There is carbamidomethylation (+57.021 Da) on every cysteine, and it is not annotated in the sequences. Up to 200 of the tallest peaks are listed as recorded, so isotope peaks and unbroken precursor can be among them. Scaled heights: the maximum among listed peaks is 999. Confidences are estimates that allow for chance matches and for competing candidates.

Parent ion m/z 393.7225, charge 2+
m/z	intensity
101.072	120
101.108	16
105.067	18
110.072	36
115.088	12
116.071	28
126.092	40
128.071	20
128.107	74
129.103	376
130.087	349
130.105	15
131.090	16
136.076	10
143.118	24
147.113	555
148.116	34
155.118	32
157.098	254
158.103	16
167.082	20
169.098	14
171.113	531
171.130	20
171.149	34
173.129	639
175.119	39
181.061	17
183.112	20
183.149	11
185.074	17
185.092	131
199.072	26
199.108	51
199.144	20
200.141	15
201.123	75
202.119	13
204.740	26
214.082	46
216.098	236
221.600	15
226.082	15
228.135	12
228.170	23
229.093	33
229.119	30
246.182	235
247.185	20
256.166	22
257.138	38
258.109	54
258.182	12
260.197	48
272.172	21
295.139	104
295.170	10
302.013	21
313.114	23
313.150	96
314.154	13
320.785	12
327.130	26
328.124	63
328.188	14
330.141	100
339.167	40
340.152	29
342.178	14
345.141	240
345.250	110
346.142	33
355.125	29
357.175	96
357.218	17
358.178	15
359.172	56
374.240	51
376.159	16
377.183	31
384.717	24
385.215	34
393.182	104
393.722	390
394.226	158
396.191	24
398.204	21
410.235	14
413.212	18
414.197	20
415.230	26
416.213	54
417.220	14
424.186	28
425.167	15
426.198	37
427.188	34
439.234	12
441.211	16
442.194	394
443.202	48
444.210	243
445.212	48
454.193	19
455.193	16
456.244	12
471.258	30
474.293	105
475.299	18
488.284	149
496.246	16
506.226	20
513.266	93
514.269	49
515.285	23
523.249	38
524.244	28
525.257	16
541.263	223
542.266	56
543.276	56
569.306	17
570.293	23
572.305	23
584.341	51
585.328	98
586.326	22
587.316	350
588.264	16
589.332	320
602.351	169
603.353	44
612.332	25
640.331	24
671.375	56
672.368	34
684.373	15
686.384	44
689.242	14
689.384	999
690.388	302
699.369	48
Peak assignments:
mz,ion
689.38,y6
147.11,y1
442.19,b4
393.72,p++
129.10,y1-H2O
130.09,y1-NH3
690.39,y6 isotope
157.10,a2
444.21,int SQEV
345.14,int SQE
216.10,int SQ
246.18,y2
541.26,b5
602.35,y5
394.23,p++ isotope
185.09,b2
101.07,Imm-Q
345.25,y3
474.29,y4
295.14,b3-H2O
585.33,y5-NH3
357.18,int QEV
313.15,b3
513.27,a5
201.12,int EV-CO
671.38,y6-H2O
542.27,b5 isotope
258.11,int QE
584.34,y5-H2O
514.27,a5 isotope
445.21,int SQEV isotope
603.35,y5 isotope
339.17,int QEV-H2O
523.25,b5-H2O
171.15,int VV-CO
148.12,y1 isotope
346.14,int SQE isotope
229.12,int EV
424.19,b4-H2O
327.13,int SQE-H2O
612.33,a6
384.72,p-H2O++
640.33,b6
228.17,y2-H2O
586.33,y5-NH3 isotope
414.20,a4
199.14,int VV
247.19,y2 isotope
167.08,b2-H2O
475.30,y4 isotope
131.09,y1-NH3 isotope
158.10,a2 isotope
101.11,Imm-K
130.11,y1-H2O isotope
425.17,b4-NH3
358.18,int QEV isotope
328.19,int EVV
314.15,b3 isotope
456.24,int QEVV
Proposed sequence: PSQEVVK
Posterior probability: 99%
Also possible: none in contention
PTMs: none
Chemical formula: C34H59N9O12
Theoretical neutral mass: 785.4283 Da
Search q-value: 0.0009
Organism: Homo sapiens
Measured neutral mass: 785.430 Da
Order not fixed by the main ion series: none

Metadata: Organism: Homo sapiens. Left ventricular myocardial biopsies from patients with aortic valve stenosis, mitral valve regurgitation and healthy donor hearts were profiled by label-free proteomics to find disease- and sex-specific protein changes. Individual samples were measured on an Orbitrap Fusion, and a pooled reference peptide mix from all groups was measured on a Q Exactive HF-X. SDS lysis, bead homogenisation, SP3 clean-up, trypsin/LysC digestion, StageTips; pooled peptide reference; nanoLC C18 200-min gradient; Q Exactive HF-X Top20 DDA (reference) or Orbitrap Fusion (individual samples); label-free. Recorded for this sample: run type: pooled QC; method: Q Exactive HF-X, label-free data-dependent acquisition, unfractionated. Protein digestion was performed with trypsin. Peptide fragmentation: HCD.